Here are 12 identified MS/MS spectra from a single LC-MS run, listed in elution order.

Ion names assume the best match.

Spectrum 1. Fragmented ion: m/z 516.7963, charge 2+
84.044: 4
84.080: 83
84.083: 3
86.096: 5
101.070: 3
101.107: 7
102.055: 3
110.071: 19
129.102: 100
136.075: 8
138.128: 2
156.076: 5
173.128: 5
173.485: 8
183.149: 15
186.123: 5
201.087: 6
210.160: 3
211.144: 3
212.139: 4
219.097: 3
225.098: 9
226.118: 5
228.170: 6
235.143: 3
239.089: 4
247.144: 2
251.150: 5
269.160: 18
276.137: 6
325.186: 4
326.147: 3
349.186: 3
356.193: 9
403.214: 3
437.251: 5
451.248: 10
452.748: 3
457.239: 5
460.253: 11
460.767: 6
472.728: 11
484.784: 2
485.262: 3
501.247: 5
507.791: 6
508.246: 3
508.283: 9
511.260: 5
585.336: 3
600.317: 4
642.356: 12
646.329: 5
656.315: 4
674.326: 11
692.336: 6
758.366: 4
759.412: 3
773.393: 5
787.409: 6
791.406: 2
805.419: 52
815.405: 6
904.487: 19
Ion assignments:
269.160	y2
356.193	y3
457.239	y4
585.336	y5
642.356	y6
805.419	y7
403.214	y7++
904.487	y8
452.748	y8++
228.170	b2
451.248	b8++
251.150	y2-H2O
787.409	y7-H2O
210.160	b2-H2O
211.144	b2-NH3
101.107	a1
507.791	parent-H2O++
508.283	parent-NH3++
326.147	internal TSH
349.186	internal YGK
84.080	imm K-NH3
86.096	imm L/I
110.071	imm H
136.075	imm Y
Possible identities:
  KVYGKTSHL (99%)
PTMs: none
Chemical formula: C47H77N13O13
Calculated monoisotopic mass: 1031.5764 Da
Bond coverage: 8 of 8
Precursor neutral mass: 1031.578 Da
Another precursor seems to contribute: KM[Oxidation]PQVSQEA, charge 2, m/z 517.25; its peaks: y2 219.097, b2 276.137, b4 501.247, b5 600.317, y7 758.366, b7 815.405

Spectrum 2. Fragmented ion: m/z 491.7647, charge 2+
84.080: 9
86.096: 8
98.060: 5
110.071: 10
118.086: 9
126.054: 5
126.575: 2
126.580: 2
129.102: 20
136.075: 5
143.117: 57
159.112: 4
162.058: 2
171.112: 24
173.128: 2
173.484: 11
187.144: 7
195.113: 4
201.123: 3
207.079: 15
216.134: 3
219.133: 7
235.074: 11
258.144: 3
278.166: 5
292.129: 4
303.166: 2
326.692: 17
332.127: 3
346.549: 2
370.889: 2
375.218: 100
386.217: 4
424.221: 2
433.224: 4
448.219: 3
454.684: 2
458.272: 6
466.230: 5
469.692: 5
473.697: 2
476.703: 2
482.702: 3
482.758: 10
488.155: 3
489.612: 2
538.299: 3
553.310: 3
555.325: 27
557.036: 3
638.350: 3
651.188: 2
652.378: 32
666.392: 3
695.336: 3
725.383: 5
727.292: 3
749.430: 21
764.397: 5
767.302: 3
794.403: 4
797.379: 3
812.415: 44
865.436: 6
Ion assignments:
118.086	y1
219.133	y2
638.350	y5
725.383	y6
812.415	y7
171.112	b2
258.144	b3
764.397	b7
865.436	b8
433.224	b8++
201.123	y2-H2O
794.403	y7-H2O
424.221	b8-H2O++
143.117	a2
482.758	parent-H2O++
303.166	internal SSK
466.230	internal SSKY
84.080	imm K-NH3
136.075	imm Y
Possible identities:
  AVSSKYQTV (99%)
PTMs: none
Chemical formula: C43H71N11O15
Calculated monoisotopic mass: 981.5131 Da
Bond coverage: 5 of 8
Precursor neutral mass: 981.515 Da

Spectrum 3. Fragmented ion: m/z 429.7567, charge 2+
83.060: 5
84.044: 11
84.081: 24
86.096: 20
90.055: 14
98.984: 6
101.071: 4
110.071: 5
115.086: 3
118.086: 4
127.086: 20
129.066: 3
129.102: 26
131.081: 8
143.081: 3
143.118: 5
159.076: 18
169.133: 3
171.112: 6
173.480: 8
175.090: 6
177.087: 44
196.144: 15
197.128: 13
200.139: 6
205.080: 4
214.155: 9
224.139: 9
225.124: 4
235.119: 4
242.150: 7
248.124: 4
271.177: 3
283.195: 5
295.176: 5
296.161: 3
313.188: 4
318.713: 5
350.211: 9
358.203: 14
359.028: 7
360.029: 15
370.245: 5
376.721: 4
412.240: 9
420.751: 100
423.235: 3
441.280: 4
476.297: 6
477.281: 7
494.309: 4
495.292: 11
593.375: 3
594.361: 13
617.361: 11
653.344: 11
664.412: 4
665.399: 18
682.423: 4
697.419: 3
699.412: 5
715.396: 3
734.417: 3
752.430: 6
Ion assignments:
90.055	y1
177.087	y2
248.124	y3
617.361	y7
242.150	b2
313.188	b3
441.280	b4
682.423	b7
159.076	y2-H2O
224.139	b2-H2O
225.124	b2-NH3
295.176	b3-H2O
296.161	b3-NH3
494.309	b5-H2O
495.292	b5-NH3
593.375	b6-H2O
594.361	b6-NH3
664.412	b7-H2O
665.399	b7-NH3
752.430	b8-NH3
376.721	b8-NH3++
101.071	a1
214.155	a2
420.751	parent-H2O++
143.118	internal AV-CO
171.112	internal AV
200.139	internal AK
271.177	internal AKA
370.245	internal AKAV
84.044	imm Q-NH3
84.081	imm K-NH3
86.096	imm L/I
Possible identities:
  QLAKAVASA (99%)
PTMs: none
Chemical formula: C37H67N11O12
Calculated monoisotopic mass: 857.4971 Da
Bond coverage: 6 of 8
Precursor neutral mass: 857.499 Da

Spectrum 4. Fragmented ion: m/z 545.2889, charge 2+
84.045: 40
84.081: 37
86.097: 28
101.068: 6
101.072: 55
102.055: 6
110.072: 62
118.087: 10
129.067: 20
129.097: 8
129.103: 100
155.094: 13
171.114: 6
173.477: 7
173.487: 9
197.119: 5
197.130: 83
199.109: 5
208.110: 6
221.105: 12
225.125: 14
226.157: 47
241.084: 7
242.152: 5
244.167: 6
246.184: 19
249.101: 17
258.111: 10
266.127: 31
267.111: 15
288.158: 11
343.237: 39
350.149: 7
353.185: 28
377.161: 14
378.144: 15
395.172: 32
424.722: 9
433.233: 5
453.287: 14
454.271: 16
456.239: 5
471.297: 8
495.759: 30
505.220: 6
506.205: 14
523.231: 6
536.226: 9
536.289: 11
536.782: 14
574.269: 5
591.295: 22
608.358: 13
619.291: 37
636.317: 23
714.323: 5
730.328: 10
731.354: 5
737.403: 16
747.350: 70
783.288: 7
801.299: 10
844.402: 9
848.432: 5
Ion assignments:
118.087	y1
246.184	y2
343.237	y3
471.297	y4
608.358	y5
737.403	y6
433.233	y7++
225.125	b2
353.185	b3
619.291	b5
747.350	b6
844.402	b7
453.287	y4-H2O
454.271	y4-NH3
848.432	y7-NH3
424.722	y7-NH3++
730.328	b6-NH3
84.045	a1
197.130	a2
591.295	a5
536.289	parent-H2O++
536.782	parent-NH3++
226.157	internal PK
242.152	internal IQ
249.101	internal EH-H2O
258.111	internal QE
266.127	internal HQ
267.111	internal EH
377.161	internal QEH-H2O
395.172	internal QEH
523.231	internal QEHQ
84.081	imm K-NH3
86.097	imm L/I
101.072	imm Q
102.055	imm E
110.072	imm H
Possible identities:
  [Gln->pyro-Glu]-QIQEHQPKV (99%)
PTMs: cyclisation to pyroglutamate on the N-terminus
Chemical formula: C48H76N14O15
Calculated monoisotopic mass: 1088.5615 Da
Bond coverage: 7 of 8
Precursor neutral mass: 1088.563 Da

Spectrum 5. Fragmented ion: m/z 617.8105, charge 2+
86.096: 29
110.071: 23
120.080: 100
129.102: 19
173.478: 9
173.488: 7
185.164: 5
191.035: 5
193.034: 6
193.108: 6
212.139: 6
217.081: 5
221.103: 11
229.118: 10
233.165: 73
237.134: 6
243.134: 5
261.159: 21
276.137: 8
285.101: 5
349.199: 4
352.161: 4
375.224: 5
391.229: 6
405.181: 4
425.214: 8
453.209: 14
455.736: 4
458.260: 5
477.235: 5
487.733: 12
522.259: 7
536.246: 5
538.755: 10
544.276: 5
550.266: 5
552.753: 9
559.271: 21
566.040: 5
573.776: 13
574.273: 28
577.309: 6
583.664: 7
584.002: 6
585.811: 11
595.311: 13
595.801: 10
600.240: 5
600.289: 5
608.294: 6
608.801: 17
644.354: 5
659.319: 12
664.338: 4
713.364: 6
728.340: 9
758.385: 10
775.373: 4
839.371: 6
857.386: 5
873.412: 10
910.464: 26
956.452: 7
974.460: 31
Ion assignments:
375.224	y3
522.259	y4
659.319	y5
758.385	y6
873.412	y7
974.460	y8
487.733	y8++
544.276	y9++
261.159	b2
477.235	b4
713.364	b6
559.271	b9++
229.118	y2-H2O
458.260	y4-CH4SO
910.464	y8-CH4SO
956.452	y8-H2O
455.736	y8-CH4SO++
550.266	b9-H2O++
233.165	a2
585.811	parent-CH4SO++
608.801	parent-H2O++
217.081	internal TD
237.134	internal VH
276.137	internal M[Oxidation]K
285.101	internal HM[Oxidation]
352.161	internal DVH
405.181	internal M[Oxidation]KE
453.209	internal TDVH
86.096	imm L/I
110.071	imm H
120.080	imm F
Possible identities:
  FLTDVHM[Oxidation]KEV (99%)
PTMs: oxidation on M7
Chemical formula: C55H87N13O17S
Calculated monoisotopic mass: 1233.6064 Da
Bond coverage: 8 of 9
Precursor neutral mass: 1233.606 Da

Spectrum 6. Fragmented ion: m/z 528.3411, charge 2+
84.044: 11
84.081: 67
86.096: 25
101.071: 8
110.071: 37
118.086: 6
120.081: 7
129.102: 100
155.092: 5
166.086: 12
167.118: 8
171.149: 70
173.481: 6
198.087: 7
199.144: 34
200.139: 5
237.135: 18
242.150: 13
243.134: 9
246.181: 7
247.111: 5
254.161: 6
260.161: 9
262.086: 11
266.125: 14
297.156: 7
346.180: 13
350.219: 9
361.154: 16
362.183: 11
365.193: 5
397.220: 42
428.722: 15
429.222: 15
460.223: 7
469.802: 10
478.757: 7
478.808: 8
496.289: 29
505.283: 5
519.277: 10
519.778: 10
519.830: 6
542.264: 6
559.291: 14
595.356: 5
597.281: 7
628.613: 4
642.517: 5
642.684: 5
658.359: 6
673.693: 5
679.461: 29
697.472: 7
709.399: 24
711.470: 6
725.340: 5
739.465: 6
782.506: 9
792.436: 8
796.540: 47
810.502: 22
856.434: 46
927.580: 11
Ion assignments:
118.086	y1
246.181	y2
796.540	y7
927.580	y8
739.465	b6
810.502	b7
469.802	b8++
711.470	a6
782.506	a7
519.830	parent-NH3++
84.081	imm K-NH3
86.096	imm L/I
Possible identities:
  KMPRLIAKV (90%)
PTMs: none
Chemical formula: C48H90N14O10S
Calculated monoisotopic mass: 1054.6685 Da
Bond coverage: 5 of 8
Precursor neutral mass: 1054.668 Da
Another precursor seems to contribute: VVM[Oxidation]NVVHQL, charge 2, m/z 527.79; its peaks: b2 199.144, y2 260.161, b3 346.180, y3 397.220, b4 460.223, y4 496.289, b5 559.291, y5 595.356, b6 658.359, y6 709.399, y7 856.434

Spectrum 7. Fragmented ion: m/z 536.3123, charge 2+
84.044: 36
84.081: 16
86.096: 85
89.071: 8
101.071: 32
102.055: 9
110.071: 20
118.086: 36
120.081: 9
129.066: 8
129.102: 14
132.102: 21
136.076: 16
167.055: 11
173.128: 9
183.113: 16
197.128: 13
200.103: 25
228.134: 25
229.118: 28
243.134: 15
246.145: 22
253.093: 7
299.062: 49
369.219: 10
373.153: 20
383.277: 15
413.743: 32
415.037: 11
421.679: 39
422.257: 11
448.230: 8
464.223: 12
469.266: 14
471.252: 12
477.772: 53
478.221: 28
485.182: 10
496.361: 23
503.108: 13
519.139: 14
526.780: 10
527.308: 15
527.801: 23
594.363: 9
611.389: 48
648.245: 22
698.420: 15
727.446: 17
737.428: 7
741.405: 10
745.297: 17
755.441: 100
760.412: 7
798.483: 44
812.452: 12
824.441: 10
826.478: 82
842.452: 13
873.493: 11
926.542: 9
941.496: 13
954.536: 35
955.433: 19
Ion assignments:
118.086	y1
246.145	y2
383.277	b3
496.361	b4
611.389	b5
698.420	b6
755.441	b7
826.478	b8
413.743	b8++
954.536	b9
477.772	b9++
228.134	y2-H2O
229.118	y2-NH3
594.363	b5-NH3
737.428	b7-H2O
369.219	b7-H2O++
727.446	a7
798.483	a8
926.542	a9
527.308	parent-H2O++
527.801	parent-NH3++
129.066	internal GA
200.103	internal AQ
84.044	imm Q-NH3
86.096	imm L/I
101.071	imm Q
Possible identities:
  RLLLDSGAQV (99%)
PTMs: none
Chemical formula: C46H82N14O15
Calculated monoisotopic mass: 1070.6084 Da
Bond coverage: 7 of 9
Precursor neutral mass: 1070.610 Da
Another precursor seems to contribute: TMHDYPPLV, charge 2, m/z 536.76; its peaks: b4 485.182, b5 648.245, b6 745.297, b8 955.433

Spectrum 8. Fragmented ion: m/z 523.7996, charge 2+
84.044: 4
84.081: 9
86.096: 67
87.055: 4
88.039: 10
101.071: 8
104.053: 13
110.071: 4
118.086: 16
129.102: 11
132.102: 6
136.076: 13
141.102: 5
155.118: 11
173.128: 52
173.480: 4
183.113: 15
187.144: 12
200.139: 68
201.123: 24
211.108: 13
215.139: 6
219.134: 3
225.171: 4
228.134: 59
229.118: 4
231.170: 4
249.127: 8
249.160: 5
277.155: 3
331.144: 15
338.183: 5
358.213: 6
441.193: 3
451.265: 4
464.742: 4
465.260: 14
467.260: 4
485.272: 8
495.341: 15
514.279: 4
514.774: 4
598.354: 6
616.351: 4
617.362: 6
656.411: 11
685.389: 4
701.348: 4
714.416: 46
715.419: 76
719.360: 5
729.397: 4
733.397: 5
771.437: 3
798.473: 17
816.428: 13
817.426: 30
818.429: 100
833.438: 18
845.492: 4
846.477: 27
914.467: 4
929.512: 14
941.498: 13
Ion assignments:
118.086	y1
249.127	y2
733.397	y6
846.477	y7
201.123	b2
685.389	b6
798.473	b7
929.512	b8
465.260	b8++
183.113	b2-H2O
173.128	a2
485.272	internal LDKQ
84.044	imm Q-NH3
84.081	imm K-NH3
86.096	imm L/I
88.039	imm D
101.071	imm Q
104.053	imm M
Possible identities:
  TVLDKQIMV (99%)
PTMs: none
Chemical formula: C46H83N11O14S
Calculated monoisotopic mass: 1045.5842 Da
Bond coverage: 5 of 8
Precursor neutral mass: 1045.585 Da
Another precursor seems to contribute: NLCPTRIEV, charge 2, m/z 522.78; its peaks: b2 228.134, b3 331.144, y5 617.362, y6 714.416, y7 817.426

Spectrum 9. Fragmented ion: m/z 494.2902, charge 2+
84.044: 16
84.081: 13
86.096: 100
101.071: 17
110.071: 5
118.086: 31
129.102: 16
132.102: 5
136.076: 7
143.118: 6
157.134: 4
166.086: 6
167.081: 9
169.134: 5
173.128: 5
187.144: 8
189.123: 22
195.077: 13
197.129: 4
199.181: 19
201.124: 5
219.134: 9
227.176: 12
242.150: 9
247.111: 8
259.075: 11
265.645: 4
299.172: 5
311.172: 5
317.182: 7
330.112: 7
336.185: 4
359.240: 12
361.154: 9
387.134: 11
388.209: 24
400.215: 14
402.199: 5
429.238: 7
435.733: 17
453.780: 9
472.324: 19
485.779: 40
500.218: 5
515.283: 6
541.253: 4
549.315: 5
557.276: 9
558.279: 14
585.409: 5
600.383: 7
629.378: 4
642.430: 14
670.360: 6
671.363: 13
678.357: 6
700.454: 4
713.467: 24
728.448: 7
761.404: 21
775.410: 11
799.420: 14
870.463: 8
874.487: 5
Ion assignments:
132.102	y1
761.404	y7
874.487	y8
227.176	b2
429.238	b4
199.181	a2
485.779	parent-NH3++
402.199	internal DSKA
84.081	imm K-NH3
86.096	imm L/I
Possible identities:
  ILDSKAIDL (90%)
PTMs: none
Chemical formula: C44H78N10O15
Calculated monoisotopic mass: 986.5648 Da
Bond coverage: 4 of 8
Precursor neutral mass: 986.566 Da
Another precursor seems to contribute: VM[Oxidation]NPVIQAV, charge 2, m/z 493.77; its peaks: y1 118.086, y2 189.123, b2 247.111, y3 317.182, b3 361.154, b5 557.276, b6 670.360

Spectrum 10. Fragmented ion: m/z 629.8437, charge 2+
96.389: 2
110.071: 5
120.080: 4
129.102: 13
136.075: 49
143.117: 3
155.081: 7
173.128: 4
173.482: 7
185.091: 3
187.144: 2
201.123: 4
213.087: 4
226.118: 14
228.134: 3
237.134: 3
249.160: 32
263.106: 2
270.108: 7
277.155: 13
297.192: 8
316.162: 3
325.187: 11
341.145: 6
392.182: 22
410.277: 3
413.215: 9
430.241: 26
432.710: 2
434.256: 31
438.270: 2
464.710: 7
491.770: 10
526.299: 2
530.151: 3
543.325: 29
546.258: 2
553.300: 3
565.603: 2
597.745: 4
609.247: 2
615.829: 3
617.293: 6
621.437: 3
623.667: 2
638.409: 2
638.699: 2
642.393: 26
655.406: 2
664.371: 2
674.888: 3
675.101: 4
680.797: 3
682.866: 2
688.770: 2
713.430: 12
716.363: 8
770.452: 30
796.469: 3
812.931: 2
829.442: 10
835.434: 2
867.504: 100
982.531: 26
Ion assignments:
430.241	y4
543.325	y5
642.393	y6
713.430	y7
770.452	y8
867.504	y9
434.256	y9++
982.531	y10
491.770	y10++
277.155	b2
392.182	b3
546.258	b5
617.293	b6
716.363	b7
829.442	b8
316.162	y3-NH3
413.215	y4-NH3
526.299	y5-NH3
249.160	a2
155.081	internal PG
185.091	internal DP-CO
213.087	internal DP
226.118	internal PGA
228.134	internal GAV
270.108	internal DPG
325.187	internal PGAV
341.145	internal DPGA
438.270	internal PGAVL
136.075	imm Y
Possible identities:
  YLDPGAVLPRSA (99%)
PTMs: none
Chemical formula: C57H91N15O17
Calculated monoisotopic mass: 1257.6717 Da
Bond coverage: 7 of 11
Precursor neutral mass: 1257.673 Da

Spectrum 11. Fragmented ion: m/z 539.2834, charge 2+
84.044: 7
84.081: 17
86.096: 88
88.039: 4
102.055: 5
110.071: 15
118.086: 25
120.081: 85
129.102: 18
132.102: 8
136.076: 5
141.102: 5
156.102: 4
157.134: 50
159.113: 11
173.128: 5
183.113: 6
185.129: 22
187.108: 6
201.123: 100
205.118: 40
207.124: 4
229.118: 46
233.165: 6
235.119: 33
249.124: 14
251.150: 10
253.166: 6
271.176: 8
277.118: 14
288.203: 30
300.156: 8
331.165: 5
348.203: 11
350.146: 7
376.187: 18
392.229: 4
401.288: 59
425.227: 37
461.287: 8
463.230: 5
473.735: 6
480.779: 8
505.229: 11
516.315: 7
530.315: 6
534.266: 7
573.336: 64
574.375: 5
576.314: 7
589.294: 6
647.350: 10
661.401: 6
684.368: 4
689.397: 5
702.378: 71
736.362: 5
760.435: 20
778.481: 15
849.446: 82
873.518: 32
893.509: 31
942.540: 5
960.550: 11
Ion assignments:
132.102	y1
288.203	y2
401.288	y3
516.315	y4
573.336	y5
702.378	y6
849.446	y7
425.227	y7++
229.118	b2
376.187	b3
505.229	b4
473.735	b8++
271.176	y2-NH3
684.368	y6-H2O
88.039	a1
201.123	a2
249.124	internal FE-CO
277.118	internal FE
84.044	imm E-H2O
86.096	imm L/I
102.055	imm E
120.081	imm F
Possible identities:
  DLFEGDIRL (99%)
PTMs: none
Chemical formula: C48H76N12O16
Calculated monoisotopic mass: 1076.5502 Da
Bond coverage: 7 of 8
Precursor neutral mass: 1076.552 Da
Another precursor seems to contribute: AIDPHLLLSV, charge 2, m/z 539.32; its peaks: y1 118.086, b2 185.129, y2 205.118, b3 300.156, b5 534.266, b6 647.350, b7 760.435, y7 778.481, b8 873.518, y8 893.509, b9 960.550

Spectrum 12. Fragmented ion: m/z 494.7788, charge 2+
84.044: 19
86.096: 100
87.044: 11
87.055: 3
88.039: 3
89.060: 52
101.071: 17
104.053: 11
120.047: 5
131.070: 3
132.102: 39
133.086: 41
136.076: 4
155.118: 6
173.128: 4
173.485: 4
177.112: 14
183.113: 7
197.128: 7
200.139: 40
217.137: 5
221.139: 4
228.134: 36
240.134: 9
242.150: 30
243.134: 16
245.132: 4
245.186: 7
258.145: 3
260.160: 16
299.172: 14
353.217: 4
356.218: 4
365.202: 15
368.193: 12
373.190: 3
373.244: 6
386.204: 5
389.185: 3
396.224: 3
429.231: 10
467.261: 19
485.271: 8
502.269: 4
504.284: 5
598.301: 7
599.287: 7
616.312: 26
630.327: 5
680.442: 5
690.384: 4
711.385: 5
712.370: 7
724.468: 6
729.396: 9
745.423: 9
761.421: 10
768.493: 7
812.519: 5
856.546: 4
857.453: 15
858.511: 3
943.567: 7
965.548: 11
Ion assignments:
132.102	y1
260.160	y2
373.244	y3
504.284	y4
690.384	y6
761.421	y7
228.134	b2
299.172	b3
386.204	b4
485.271	b5
616.312	b6
729.396	b7
857.453	b8
242.150	y2-H2O
243.134	y2-NH3
356.218	y3-NH3
368.193	b4-H2O
467.261	b5-H2O
598.301	b6-H2O
599.287	b6-NH3
711.385	b7-H2O
712.370	b7-NH3
87.055	a1
200.139	a2
217.137	internal ML-CO
240.134	internal ASV-H2O
245.132	internal ML
258.145	internal ASV
373.190	internal MLQ
389.185	internal ASVM
84.044	imm Q-NH3
86.096	imm L/I
101.071	imm Q
104.053	imm M
Possible identities:
  NLASVMLQL (99%)
PTMs: none
Chemical formula: C43H77N11O13S
Calculated monoisotopic mass: 987.5423 Da
Bond coverage: 7 of 8
Precursor neutral mass: 987.543 Da

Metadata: The sample comes from Homo sapiens. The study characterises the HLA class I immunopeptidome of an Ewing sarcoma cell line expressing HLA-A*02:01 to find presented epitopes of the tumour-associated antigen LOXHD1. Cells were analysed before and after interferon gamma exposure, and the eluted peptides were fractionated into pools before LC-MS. Recorded for this sample: run type: fraction series; strain: SK-N-MC expressing HLA-A*02:01; material: cells; health: Ewing sarcoma; treatment: interferon gamma; dose: 100 IU/mL; time: 24 h; extract: HLA class I peptides (bb7.2 immunoprecipitation); fraction: 10. The workflow contained no protease digestion step. Fragment spectra were generated by HCD and measured on Orbitrap Fusion.